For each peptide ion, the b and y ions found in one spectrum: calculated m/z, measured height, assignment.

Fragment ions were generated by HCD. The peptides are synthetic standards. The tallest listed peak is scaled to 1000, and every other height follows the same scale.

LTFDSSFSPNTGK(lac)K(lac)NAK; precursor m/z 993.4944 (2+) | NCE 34
147.11 ... 56 y1
215.14 ... 187 b2
218.15 ... 74 y2
332.19 ... 160 y3
362.21 ... 16 b3
477.23 ... 80 b4
532.31 ... 333 y4
551.30 ... 38 y9²⁺
564.27 ... 27 b5
732.43 ... 90 y5
789.45 ... 212 y6
890.49 ... 161 y7
1004.54 ... 109 y8
1101.59 ... 1000 y9
1188.62 ... 530 y10
1335.69 ... 189 y11
1422.72 ... 114 y12
1509.75 ... 94 y13
1624.78 ... 37 y14
1771.85 ... 21 y15

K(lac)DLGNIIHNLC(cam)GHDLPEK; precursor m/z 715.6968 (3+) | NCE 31
147.11 ... 1000 y1
276.16 ... 22 y2
316.15 ... 522 b2
357.20 ... 62 b6²⁺
373.21 ... 393 y3
429.23 ... 170 b3
482.27 ... 75 b8²⁺
486.26 ... 26 b4
486.29 ... 131 y4
534.76 ... 6 y9²⁺
539.29 ... 40 b9²⁺
591.78 ... 8 y10²⁺
595.83 ... 14 b10²⁺
600.30 ... 119 b5
713.38 ... 94 b6
716.85 ... 52 y12²⁺
738.38 ... 29 y6
772.89 ... 23 b13²⁺
795.40 ... 135 y7
886.94 ... 21 b15²⁺
935.47 ... 66 b16²⁺
972.98 ... 82 y17²⁺
1068.51 ... 48 y9
1190.65 ... 43 b10

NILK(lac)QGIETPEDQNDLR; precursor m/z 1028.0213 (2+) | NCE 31
175.12 ... 125 y1
228.13 ... 870 b2
288.20 ... 361 y2
341.22 ... 634 b3
403.23 ... 43 y3
517.27 ... 97 y4
541.33 ... 398 b4
645.33 ... 279 y5
665.32 ... 6 y11²⁺
669.39 ... 97 b5
726.41 ... 171 b6
757.86 ... 26 y13²⁺
760.36 ... 140 y6
769.89 ... 7 b13²⁺
839.50 ... 84 b7
857.92 ... 70 y14²⁺
889.40 ... 20 y7
914.46 ... 6 y15²⁺
968.54 ... 58 b8
971.00 ... 3 y16²⁺
986.45 ... 1000 y8
1069.59 ... 52 b9
1087.50 ... 448 y9
1216.54 ... 575 y10
1329.63 ... 157 y11
1386.65 ... 806 y12
1514.71 ... 371 y13
1714.82 ... 139 y14

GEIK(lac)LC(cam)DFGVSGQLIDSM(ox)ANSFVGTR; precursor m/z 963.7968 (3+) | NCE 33
175.12 ... 615 y1
187.07 ... 99 b2
276.17 ... 454 y2
300.16 ... 216 b3
333.19 ... 648 y3
432.26 ... 279 y4
500.27 ... 455 b4
579.32 ... 219 y5
613.36 ... 133 b5
666.36 ... 268 y6
780.40 ... 599 y7
851.44 ... 602 y8
998.47 ... 169 y9
1085.50 ... 296 y10
1092.50 ... 68 b9
1191.57 ... 78 b10
1200.53 ... 1000 y11
1279.10 ... 184 b23²⁺
1313.62 ... 381 y12
1335.62 ... 89 b12
1426.70 ... 95 y13

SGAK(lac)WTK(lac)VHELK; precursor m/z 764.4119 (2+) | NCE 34
145.06 ... 145 b2
147.11 ... 147 y1
216.10 ... 175 b3
260.20 ... 158 y2
389.24 ... 107 y3
416.21 ... 347 b4
452.23 ... 19 b7²⁺
526.30 ... 527 y4
556.81 ... 27 y8²⁺
570.30 ... 15 b9²⁺
602.29 ... 162 b5
625.37 ... 264 y5
656.87 ... 156 y9²⁺
692.39 ... 49 y10²⁺
703.34 ... 44 b6
720.90 ... 24 y11²⁺
825.48 ... 258 y6
903.46 ... 33 b7
926.53 ... 858 y7
1002.53 ... 49 b8
1112.61 ... 1000 y8
1139.58 ... 40 b9
1268.63 ... 81 b10
1312.73 ... 126 y9
1381.71 ... 30 b11
1383.76 ... 15 y10

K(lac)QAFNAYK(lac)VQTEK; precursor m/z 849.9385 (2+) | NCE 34
147.11 ... 236 y1
276.16 ... 104 y2
329.18 ... 1000 b2
377.20 ... 292 y3
400.22 ... 894 b3
505.26 ... 502 y4
547.29 ... 91 b4
604.33 ... 511 y5
804.45 ... 323 y6
967.51 ... 339 y7
1038.55 ... 332 y8
1152.59 ... 339 y9
1299.66 ... 307 y10
1370.70 ... 431 y11

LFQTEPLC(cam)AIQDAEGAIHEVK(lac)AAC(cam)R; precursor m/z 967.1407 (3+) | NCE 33
175.12 ... 532 y1
261.16 ... 863 b2
389.22 ... 1000 b3
490.27 ... 329 b4
619.31 ... 236 b5
706.85 ... 281 y12²⁺
1141.06 ... 83 y20²⁺
1283.65 ... 420 y11

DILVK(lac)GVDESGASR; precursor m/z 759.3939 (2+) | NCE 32
175.12 ... 119 y1
229.12 ... 661 b2
262.15 ... 49 y2
333.19 ... 13 y3
342.20 ... 660 b3
390.21 ... 53 y4
441.27 ... 138 b4
477.24 ... 101 y5
521.28 ... 3 b9²⁺
539.26 ... 127 y10²⁺
588.80 ... 38 y11²⁺
606.28 ... 167 y6
641.39 ... 40 b5
645.34 ... 17 y12²⁺
672.34 ... 12 b13²⁺
698.41 ... 24 b6
721.31 ... 259 y7
797.48 ... 1 b7
820.38 ... 141 y8
877.40 ... 1000 y9
1077.52 ... 729 y10
1128.58 ... 1 b10
1176.59 ... 226 y11
1289.67 ... 57 y12
1343.67 ... 2 b13